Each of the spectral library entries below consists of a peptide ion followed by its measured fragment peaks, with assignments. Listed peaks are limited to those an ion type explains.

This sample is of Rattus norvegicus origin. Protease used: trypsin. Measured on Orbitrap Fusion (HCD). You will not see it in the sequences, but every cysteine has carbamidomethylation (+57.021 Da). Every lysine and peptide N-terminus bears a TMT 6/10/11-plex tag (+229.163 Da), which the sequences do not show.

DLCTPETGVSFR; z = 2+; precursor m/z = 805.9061
120.081 16 F immonium
158.092 18 y1-NH3
175.119 41 y1
199.108 10 int TP
227.103 15 int PE
230.170 100 tag ion
305.160 11 y2-NH3
310.140 10 int TPE-H2O
322.187 9 y2
328.150 9 int TPE
345.197 71 b1
385.172 10 int PETG
392.193 10 y3-NH3
430.286 20 a2
458.281 23 b2
565.307 11 y5
590.316 18 a3
618.311 34 b3
666.354 20 y6
691.362 16 a4
701.346 12 b4-H2O
719.357 33 b4
892.448 26 y8
945.451 9 b6
993.492 5 y9
1103.518 9 b8
1153.521 11 y10
1266.606 23 y11
Confidence: 99%

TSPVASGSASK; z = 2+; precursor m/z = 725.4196
157.097 3 int SP-CO
169.133 10 int PV-CO
185.092 3 int SP
197.128 4 int PV
230.170 100 tag ion
268.165 4 int PVA
284.160 5 int SPV
303.223 25 a1
331.218 45 b1
355.198 6 int SPVA
376.276 25 y1
390.255 25 a2
400.239 11 b2-H2O
418.250 48 b2
463.308 27 y2
497.292 5 b3-H2O
515.304 4 b3
534.345 16 y3
586.376 22 a4
614.371 29 b4
621.377 13 y4
657.413 8 a5
678.398 25 y5
685.408 18 b5
716.414 7 prec-H2O²⁺
744.444 3 a6
747.420 3 y6-H2O
765.430 37 y6
772.440 9 b6
818.456 3 y7-H2O
829.462 6 b7
836.467 36 y7
888.498 6 a8
916.493 11 b8
935.536 5 y8
959.536 4 a9
987.530 7 b9
1014.577 4 y9-H2O
1032.588 33 y9
1074.564 4 b10
1119.620 15 y10
Confidence: 99%

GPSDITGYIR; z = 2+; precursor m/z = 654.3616
136.076 38 Y immonium
158.092 11 y1-NH3
175.119 54 y1
230.170 65 tag ion
259.197 11 a1
271.177 18 y2-NH3
282.109 5 int PSD-H2O
287.192 20 b1
288.203 6 y2
300.119 15 int PSD
322.140 8 int TGY
413.204 4 int PSDI
434.240 5 y3-NH3
435.224 5 int ITGY
451.267 4 y3
471.277 5 b3
491.262 5 y4-NH3
508.288 9 y4
586.304 100 b4
609.336 10 y5
645.357 6 prec-H2O²⁺
699.388 17 b5
722.420 71 y6
800.436 15 b6
829.463 4 a7
837.446 7 y7
839.446 6 b7-H2O
857.457 55 b7
924.479 6 y8
992.525 29 a8
1020.520 30 b8
Confidence: 99%

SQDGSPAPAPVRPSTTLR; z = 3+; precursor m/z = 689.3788
141.102 25 int PA-CO
158.092 13 y1-NH3
169.097 21 int PA
175.119 68 y1
230.170 87 tag ion
289.207 8 a1
317.202 23 b1
417.266 9 a2
445.261 15 b2
505.293 19 y9-NH3²⁺
513.805 11 y9²⁺
560.288 61 b3
589.339 10 y11-NH3²⁺
597.851 20 y11²⁺
617.309 35 b4
657.356 11 y6-NH3
674.382 62 y6
676.345 37 a5
681.895 20 y13²⁺
683.373 14 prec-H2O³⁺
686.330 42 b5-H2O
704.340 100 b5
744.916 12 y15-H2O²⁺
753.922 77 y15²⁺
801.390 9 b6
811.436 8 y16²⁺
813.458 12 y7-NH3
844.435 25 a7
872.429 51 b7
912.524 16 y8-NH3
1009.576 63 y9-NH3
1012.524 8 a9
1040.519 10 b9
1080.612 18 y10-NH3
1177.664 57 y11-NH3
1248.704 14 y12-NH3
1345.754 16 y13-NH3
Confidence: 99%